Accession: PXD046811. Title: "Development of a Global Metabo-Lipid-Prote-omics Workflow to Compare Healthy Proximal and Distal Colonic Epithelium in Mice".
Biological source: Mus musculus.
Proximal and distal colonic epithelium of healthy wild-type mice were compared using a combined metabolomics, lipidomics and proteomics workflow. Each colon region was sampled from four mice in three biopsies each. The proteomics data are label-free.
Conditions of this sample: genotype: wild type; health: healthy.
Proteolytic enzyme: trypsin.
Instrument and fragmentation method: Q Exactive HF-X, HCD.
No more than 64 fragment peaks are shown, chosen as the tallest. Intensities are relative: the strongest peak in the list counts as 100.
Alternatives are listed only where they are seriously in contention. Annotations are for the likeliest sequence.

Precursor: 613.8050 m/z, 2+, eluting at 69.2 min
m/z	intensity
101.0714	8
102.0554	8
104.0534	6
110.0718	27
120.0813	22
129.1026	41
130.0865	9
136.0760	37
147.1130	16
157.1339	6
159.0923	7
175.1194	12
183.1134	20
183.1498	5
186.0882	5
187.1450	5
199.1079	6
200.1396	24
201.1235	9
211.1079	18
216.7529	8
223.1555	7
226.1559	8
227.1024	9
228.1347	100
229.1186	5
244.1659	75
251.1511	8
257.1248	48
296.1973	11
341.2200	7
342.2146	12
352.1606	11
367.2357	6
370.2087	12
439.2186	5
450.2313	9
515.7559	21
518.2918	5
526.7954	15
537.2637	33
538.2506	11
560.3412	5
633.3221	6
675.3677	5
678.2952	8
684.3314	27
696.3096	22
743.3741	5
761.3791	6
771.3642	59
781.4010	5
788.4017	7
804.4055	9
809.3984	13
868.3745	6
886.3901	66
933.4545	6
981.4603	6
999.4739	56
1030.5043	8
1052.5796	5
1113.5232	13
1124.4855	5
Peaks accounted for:
  175.1194 y1+ +R
  450.2313 y4+ +STS
  537.2637 y5+ +S
  684.3314 y6+ +F
  771.3642 y7+ +S
  886.3901 y8+ +D
  999.4739 y9+ +L
  1113.5232 y10+ +N
  228.1347 b2+ +LN
  341.2200 b3+ +L
  868.3745 y8-H2O+
  981.4603 y9-H2O+
  211.1079 b2-NH3+
  439.2186 b4-NH3+
  200.1396 a2+
  201.1235 int LD-CO
  229.1186 int LD
  120.0813 Imm-F
Possible peptides:
  LNLDSFSSTSR: 99%
Mods: none
Chemical formula: C51H83N15O20
Monoisotopic mass: 1225.5939 Da
Precursor mass error: +1.3 ppm
Cleavages seen: 8 of 10
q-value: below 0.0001
Protein: Protein transport protein Sec16A (Sec16a, E9QAT4)
Organism: Mus musculus